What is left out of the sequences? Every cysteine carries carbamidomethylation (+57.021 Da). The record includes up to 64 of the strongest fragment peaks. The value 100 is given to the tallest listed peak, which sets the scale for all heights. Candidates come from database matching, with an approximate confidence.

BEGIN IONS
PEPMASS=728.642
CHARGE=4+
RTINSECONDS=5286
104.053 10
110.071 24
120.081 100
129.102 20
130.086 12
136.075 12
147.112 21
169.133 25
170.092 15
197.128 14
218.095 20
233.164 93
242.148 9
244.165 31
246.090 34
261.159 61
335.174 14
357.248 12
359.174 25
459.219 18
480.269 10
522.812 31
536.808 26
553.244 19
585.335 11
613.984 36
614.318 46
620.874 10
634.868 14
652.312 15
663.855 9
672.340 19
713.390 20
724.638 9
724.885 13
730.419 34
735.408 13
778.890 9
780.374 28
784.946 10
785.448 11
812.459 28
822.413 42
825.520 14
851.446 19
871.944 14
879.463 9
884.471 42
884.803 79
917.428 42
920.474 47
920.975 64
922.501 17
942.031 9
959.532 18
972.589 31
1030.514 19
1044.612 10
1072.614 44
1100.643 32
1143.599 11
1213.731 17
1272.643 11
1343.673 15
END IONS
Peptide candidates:
1) FLVGKREEIPVSNVAELLHQVSMGMK | near certain
Molecular formula: C129H215N35O37S2 | From protein: Tyrosine-protein kinase ZAP-70 (ZAP70, P43403) | Residues: 425-450 | Observed mass: 2910.539 Da
Peak annotations: 147.112: y1+; 335.174: y3+; 553.244: y5+; 652.312: y6+; 780.374: y7+; 917.428: y8+; 459.219: y8++; 1030.514: y9+; 1143.599: y10+; 1272.643: y11+; 1343.673: y12+; 672.340: y12++; 778.890: y14++; 822.413: y15++; 871.944: y16++; 920.474: y17++; 613.984: y17+++; 851.446: y23+++; 884.471: y24+++; 261.159: b2+; 959.532: b8+; 480.269: b8++; 1072.614: b9+; 536.808: b9++; 585.335: b10++; 634.868: b11++; 735.408: b13++; 784.946: b14++; 129.102: y1-H2O+; 130.086: y1-NH3+; 233.164: a2+; 1044.612: a9+; 169.133: internal-PV-CO; 197.128: internal-PV; 104.053: imm M; 110.071: imm H; 120.081: imm F; 614.318: y17+++ isotope; 785.448: b14++ isotope; 884.803: y24+++ isotope; 920.975: y17++ isotope

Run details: The sample analysed here came from Homo sapiens. Sample details: extract: whole proteome; method: triplex SILAC (light/medium/heavy), basic reversed-phase fractionation, Q Exactive; silac mix: light lenalidomide 1 uM, medium lenalidomide 10 uM, heavy DMSO; fraction: 12. The peptides result from digestion with trypsin. Fragmentation used: HCD.